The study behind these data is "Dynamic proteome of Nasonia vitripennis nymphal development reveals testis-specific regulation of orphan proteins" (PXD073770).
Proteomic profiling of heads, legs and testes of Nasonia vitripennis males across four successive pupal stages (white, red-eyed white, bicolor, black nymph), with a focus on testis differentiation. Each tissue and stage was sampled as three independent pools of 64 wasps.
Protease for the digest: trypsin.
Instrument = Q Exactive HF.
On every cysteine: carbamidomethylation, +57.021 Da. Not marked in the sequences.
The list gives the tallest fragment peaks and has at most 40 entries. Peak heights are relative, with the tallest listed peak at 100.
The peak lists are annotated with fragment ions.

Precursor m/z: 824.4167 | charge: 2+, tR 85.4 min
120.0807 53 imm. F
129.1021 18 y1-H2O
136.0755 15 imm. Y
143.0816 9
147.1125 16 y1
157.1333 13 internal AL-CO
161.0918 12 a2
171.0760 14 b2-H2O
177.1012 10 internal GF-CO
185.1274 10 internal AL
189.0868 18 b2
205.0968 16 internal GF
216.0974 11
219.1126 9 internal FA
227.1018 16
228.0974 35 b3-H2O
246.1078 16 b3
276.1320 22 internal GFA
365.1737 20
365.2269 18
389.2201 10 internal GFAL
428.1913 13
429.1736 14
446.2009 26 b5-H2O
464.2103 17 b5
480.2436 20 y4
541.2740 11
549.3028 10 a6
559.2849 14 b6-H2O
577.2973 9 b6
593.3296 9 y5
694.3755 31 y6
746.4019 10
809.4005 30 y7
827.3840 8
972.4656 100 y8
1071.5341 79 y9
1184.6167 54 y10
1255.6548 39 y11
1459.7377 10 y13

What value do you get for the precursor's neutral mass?
That works out to 1646.819 Da: (m/z − 1.00728) × 2.

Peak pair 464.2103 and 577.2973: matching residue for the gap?
A residue mass of 113.0841, that of leucine or isoleucine (L/I), matches the observed gap of 113.0870.

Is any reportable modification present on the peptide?
Modifications to report: none.

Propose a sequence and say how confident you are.
STGFALVYDTLDFAK, confident

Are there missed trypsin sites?
The peptide contains none.

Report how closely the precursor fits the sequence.
With a calculated m/z of 824.4169, the error comes to -0.2 ppm.

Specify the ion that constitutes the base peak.
m/z 972.4656 is labelled y8, which refers to the last 8 residues (YDTLDFAK), charge 1+.

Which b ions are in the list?
b2, b3, b5 and b6.